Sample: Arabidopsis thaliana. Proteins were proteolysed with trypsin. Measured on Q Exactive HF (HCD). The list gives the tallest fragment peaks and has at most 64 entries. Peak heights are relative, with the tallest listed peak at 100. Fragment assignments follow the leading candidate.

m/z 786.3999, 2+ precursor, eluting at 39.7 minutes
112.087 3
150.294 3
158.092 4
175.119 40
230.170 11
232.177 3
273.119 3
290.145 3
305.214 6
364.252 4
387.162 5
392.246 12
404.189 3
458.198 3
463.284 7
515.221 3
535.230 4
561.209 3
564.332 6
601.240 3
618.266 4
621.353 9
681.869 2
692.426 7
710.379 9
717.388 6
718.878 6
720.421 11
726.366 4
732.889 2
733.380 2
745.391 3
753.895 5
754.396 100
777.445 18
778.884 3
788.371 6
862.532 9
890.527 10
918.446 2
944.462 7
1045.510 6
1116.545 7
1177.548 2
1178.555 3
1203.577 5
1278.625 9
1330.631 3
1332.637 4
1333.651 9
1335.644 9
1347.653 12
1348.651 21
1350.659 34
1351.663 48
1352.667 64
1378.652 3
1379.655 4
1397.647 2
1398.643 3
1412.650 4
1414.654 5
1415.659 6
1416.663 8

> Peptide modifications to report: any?
Yes: a TMTpro tag on the N-terminus and oxidation on M8.

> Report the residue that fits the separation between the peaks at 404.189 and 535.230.
Delta = 131.041; match: methionine (M) (residue mass 131.040).

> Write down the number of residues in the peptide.
Residues: 12.

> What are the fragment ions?
112.087 -> immonium R-NH3, 158.092 -> y1-NH3, 175.119 -> y1, 273.119 -> y2-NH3, 290.145 -> y2, 305.214 -> cleaved tag, 364.252 -> a1, 387.162 -> y3-NH3, 392.246 -> b1, 404.189 -> y3, 463.284 -> b2, 535.230 -> y4, 564.332 -> b3, 618.266 -> y5-CH4SO, 621.353 -> b4, 692.426 -> a5, 720.421 -> b5, 754.396 -> parent-CH4SO++, 777.445 -> b6, 788.371 -> y7-CH4SO, 862.532 -> a7, 890.527 -> b7, 944.462 -> y9-CH4SO, 1045.510 -> y10-CH4SO, 1116.545 -> y11-CH4SO, 1379.655 -> b11-H2O

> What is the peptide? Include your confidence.
(+304.21)-SATGVGIM(+15.99)MNDR 0.95

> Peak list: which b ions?
b1, b2, b3, b4, b5, b6 and b7.

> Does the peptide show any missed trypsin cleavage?
No missed cleavages.

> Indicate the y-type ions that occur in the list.
y1, y2, y3 and y4.

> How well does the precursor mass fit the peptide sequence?
The calculated m/z is 786.3957, so the error is +5.4 ppm.